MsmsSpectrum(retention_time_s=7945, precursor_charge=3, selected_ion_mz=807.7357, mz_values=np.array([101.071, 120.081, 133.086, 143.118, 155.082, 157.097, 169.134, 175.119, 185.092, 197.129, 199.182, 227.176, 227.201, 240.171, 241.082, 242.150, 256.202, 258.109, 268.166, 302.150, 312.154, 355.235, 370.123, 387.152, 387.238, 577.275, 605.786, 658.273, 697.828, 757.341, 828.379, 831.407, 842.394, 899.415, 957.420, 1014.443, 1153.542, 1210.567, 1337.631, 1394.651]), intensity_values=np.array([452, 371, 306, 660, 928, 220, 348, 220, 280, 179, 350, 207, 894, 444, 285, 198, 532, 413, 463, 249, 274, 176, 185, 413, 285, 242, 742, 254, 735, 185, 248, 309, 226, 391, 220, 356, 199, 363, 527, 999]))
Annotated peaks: 101.071 is Imm-Q | 120.081 is Imm-F | 175.119 is y(1) | 199.182 is a(2) | 227.176 is b(2) | 242.150 is int(AAV) | 258.109 is int(DAA) | 268.166 is int(PGI) | 302.150 is int(FPG) | 312.154 is int(PVD) | 355.235 is b(3) | 387.152 is int(QEE) | 605.786 is y(10)(2+) | 658.273 is y(4) | 697.828 is y(12)(2+) | 757.341 is y(5) | 828.379 is y(6) | 831.407 is y(15)(2+) | 899.415 is y(7) | 1014.443 is y(8) | 1210.567 is y(10) | 1394.651 is y(12)
What it could be:
#1 LLQEEFPGIPSPVDAAVEC(+57.02)H(+57.02)R [55%]
#2 LLQEEFPGIPSPVDAAVE(+57.02)C(+57.02)HR [15%]

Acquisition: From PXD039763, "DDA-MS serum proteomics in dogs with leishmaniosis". Sample organism: Canis lupus familiaris. Serum from healthy and Leishmania-infected dogs was pooled and processed by enrichment and fractionation to build a DDA spectral library for later SWATH-MS. The sample: material: serum; extract: SCX elution 100 mM NH4HCO3. Enzymatic digestion was performed using trypsin. What were the spectra measured on? Q Exactive.